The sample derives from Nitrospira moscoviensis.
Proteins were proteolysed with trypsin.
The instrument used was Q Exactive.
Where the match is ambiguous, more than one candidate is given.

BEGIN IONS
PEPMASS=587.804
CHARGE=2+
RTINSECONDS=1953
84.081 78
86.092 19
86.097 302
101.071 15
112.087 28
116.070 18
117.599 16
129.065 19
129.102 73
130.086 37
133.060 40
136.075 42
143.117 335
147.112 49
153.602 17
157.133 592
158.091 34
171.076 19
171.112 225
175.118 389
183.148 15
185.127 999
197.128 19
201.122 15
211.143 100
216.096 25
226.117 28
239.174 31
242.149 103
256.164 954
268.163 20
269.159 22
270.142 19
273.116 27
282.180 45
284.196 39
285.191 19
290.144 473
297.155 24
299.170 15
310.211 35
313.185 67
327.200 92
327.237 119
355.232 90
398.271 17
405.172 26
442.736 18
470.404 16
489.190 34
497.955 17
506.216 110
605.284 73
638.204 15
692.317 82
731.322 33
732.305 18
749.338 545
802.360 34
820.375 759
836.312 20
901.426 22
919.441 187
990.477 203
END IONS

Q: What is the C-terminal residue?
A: Arginine, R.

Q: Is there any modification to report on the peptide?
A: No, none to report.

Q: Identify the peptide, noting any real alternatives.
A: ALAVAGSVTDDR [secure, 99%]

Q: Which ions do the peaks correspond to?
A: 175.118: y1, 290.144: y2, 405.172: y3, 506.216: y4, 605.284: y5, 692.317: y6, 749.338: y7, 820.375: y8, 919.441: y9, 990.477: y10, 185.127: b2, 256.164: b3, 355.232: b4, 158.091: y1-NH3, 273.116: y2-NH3, 489.190: y4-NH3, 731.322: y7-H2O, 732.305: y7-NH3, 802.360: y8-H2O, 901.426: y9-H2O, 157.133: a2, 327.237: a4, 101.071: internal AG-CO, 129.065: internal AG, 143.117: internal AV-CO, 171.112: internal AV, 201.122: internal VT, 216.096: internal AGS, 242.149: internal AVA, 284.196: internal LAV, 299.170: internal AVAG, 86.097: imm(L/I), 112.087: imm(R-NH3)

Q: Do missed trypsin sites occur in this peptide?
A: No site was missed.

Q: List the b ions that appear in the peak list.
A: b2, b3 and b4.

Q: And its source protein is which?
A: 3-oxoacyl-[acyl-carrier-protein] reductase FabG (fabG, A0A0K2G7G5), residues 57 to 68.

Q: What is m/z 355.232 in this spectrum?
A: m/z 355.232 represents b4, namely the first 4 residues (ALAV), charge 1+.